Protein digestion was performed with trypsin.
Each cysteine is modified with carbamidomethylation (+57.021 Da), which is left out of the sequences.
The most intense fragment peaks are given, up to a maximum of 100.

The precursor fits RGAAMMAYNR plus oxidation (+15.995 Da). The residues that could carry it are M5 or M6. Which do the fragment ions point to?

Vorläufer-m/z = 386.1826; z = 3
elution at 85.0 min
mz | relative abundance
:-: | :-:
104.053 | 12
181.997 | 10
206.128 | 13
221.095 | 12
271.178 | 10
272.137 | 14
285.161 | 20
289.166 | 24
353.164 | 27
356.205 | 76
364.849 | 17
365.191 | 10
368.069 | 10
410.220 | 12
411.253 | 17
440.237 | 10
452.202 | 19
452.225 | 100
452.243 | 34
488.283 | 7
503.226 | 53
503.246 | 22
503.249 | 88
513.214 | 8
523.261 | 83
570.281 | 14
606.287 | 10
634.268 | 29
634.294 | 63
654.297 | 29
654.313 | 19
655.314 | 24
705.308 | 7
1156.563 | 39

The ion evidence from b5 at 503.246 and y5 at 654.297 matches a modified M5 and not a modification on M6. RGAAM(ox)MAYNR, modified at M5.

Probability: 98%
Labelled peaks: y2 (289.166); y3 (452.225); y4 (523.261); y5 (654.297); b4 (356.205); b5 (503.246); b6 (634.268); b7 (705.308); b7^2 (353.164); y2-NH3 (272.137); b6-CH4SO (570.281); a6 (606.287); parent-CH4SO^3 (364.849); imm(M) (104.053)